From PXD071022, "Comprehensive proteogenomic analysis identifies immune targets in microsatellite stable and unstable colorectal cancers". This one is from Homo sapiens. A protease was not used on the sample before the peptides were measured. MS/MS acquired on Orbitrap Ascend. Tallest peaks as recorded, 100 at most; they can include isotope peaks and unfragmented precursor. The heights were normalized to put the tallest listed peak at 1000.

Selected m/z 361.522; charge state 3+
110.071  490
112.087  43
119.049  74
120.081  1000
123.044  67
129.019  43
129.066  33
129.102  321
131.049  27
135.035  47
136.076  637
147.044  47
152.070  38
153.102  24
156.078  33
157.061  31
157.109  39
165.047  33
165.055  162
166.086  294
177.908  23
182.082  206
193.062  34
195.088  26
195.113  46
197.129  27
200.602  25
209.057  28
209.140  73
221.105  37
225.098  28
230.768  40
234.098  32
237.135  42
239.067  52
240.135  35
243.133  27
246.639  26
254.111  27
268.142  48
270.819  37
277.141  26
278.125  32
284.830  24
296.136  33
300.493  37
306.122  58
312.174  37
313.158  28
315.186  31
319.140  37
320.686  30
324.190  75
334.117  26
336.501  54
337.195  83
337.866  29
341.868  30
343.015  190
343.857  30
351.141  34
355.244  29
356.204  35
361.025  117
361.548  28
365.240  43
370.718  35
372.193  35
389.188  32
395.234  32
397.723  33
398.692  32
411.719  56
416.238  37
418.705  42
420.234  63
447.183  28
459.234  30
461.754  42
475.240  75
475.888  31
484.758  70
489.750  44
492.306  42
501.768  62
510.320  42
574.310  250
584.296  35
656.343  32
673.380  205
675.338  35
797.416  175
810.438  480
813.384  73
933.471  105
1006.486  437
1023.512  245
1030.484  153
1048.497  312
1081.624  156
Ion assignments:
ion	m/z
y1 +Y	182.082
y2 +H	319.140
y3 +R	475.240
y4 +V	574.310
y5 +V	673.380
y5^2	337.195
y6 +H	810.438
y6^3	270.819
y8^2 +GT	484.758
int. GTH-H2O	278.125
int. GTH	296.136
int. VVR	355.244
int. HVVR	492.306
immonium H	110.071
immonium R-NH3	112.087
immonium Y	136.076
Sequence: NGTHVVRHY (0.99)
Chemical formula: C47H71N17O13 | Calculated mass: 1081.5417 Da | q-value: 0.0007 | From protein: Signal-transducing adaptor protein 2 (STAP2, Q9UGK3) | Residues: 196-204 | Order taken from the database: G2-T3